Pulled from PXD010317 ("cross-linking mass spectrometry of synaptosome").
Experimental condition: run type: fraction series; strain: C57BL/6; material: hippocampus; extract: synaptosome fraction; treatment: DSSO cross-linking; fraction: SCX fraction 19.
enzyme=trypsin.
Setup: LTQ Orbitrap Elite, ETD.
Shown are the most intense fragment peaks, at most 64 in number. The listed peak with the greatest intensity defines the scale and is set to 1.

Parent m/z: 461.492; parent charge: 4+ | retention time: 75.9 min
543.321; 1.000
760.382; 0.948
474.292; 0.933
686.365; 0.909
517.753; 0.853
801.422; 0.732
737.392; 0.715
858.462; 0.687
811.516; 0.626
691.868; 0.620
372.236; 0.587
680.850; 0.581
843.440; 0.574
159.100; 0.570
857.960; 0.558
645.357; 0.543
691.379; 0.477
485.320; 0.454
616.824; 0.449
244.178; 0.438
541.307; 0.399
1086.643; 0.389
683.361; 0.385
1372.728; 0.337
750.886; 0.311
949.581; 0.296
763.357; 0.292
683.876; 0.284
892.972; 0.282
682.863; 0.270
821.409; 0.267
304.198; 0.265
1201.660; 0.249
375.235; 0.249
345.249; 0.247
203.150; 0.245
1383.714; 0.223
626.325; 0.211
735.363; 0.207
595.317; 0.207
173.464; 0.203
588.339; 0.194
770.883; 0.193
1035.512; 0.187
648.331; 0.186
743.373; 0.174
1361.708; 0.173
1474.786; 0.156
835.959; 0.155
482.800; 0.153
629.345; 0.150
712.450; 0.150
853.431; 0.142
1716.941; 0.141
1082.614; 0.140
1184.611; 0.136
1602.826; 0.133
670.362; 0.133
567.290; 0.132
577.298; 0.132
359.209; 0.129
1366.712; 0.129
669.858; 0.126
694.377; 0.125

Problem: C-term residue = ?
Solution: Arginine [R].

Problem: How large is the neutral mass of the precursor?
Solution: 1841.939 Da [(m/z − 1.00728) × 4].

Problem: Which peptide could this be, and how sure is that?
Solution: KGTASDADRVLPPC(cam)LSR
Confidence: 99%

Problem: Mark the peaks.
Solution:
159.100 → z1
203.150 → c2
304.198 → c3
375.235 → c4
541.307 → z9^2+
577.298 → c6
648.331 → c7
735.363 → z13^2+
743.373 → c14^2+
763.357 → c8
770.883 → z14^2+
821.409 → z15^2+
843.440 → c16^2+
1082.614 → z9+H

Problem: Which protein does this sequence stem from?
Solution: Regulating synaptic membrane exocytosis protein 1 (Rims1, Q99NE5), residues 948 to 964.

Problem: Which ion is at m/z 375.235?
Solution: Ion: c4. m/z: 375.235. Corresponds to the first 4 residues (KGTA), charge 1+.